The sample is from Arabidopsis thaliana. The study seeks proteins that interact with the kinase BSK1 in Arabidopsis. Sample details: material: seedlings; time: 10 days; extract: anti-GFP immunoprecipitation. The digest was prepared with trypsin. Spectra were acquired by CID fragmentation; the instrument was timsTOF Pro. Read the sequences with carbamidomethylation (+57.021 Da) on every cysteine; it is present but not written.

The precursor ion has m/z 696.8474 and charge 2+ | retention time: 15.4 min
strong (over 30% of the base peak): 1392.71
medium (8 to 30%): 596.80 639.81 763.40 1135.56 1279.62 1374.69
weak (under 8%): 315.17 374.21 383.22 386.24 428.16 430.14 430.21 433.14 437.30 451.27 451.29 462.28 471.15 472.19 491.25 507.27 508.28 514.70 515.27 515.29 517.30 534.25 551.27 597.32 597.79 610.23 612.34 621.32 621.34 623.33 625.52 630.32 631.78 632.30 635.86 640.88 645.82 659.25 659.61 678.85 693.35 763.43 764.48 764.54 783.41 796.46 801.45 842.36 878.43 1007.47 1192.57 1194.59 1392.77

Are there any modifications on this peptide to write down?
No, none.

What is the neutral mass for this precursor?
1391.680 Da, calculated as (m/z − 1.00728) × 2.

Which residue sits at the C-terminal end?
R, arginine.

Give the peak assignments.
y4 = 507.27, y5 = 621.32, y7 = 763.40, y8 = 878.43, y9 = 1007.47, y10 = 1135.56, y11 = 1192.57, y11++ = 596.80, y12 = 1279.62, b4 = 386.24, b5 = 515.27, b6 = 630.32, y12-NH3++ = 631.78, precursor = 1392.71

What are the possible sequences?
ISGKEDAANNFAR, very high

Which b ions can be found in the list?
b4, b5 and b6.

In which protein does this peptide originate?
Tubulin alpha-2 chain (TUBA2, B9DGT7), residues 93 to 105 (not unique: other genes encoding it, 7).